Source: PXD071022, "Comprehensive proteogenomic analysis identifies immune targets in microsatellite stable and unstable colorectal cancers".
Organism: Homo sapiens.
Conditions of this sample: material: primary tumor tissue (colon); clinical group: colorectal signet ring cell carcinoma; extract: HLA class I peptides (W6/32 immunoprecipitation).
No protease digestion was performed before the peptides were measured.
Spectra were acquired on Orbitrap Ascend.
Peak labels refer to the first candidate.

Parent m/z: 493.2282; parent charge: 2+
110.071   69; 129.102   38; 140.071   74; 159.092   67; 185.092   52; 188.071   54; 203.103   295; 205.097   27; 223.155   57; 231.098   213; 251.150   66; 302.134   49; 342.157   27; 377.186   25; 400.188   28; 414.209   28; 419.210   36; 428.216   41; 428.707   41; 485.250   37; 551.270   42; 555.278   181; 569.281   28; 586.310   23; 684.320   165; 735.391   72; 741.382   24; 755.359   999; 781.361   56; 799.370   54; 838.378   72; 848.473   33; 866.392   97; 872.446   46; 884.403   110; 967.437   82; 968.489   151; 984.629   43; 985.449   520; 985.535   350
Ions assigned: 205.097: y1; 342.157: y2; 555.278: y4; 684.320: y5; 755.359: y6; 884.403: y7; 231.098: b2; 302.134: b3; 781.361: b7; 866.392: y7-H2O; 203.103: a2; 985.449: parent; 414.209: AEGR internal; 110.071: Imm-H; 159.092: Imm-W
Best match: TEAEGRHW (confidence 0.99)
Formula: C42H60N14O14; Theoretical neutral mass: 984.4413 Da; Error: +0.5 ppm; Matched intensity: 65%; Cleavages seen: 6 of 7; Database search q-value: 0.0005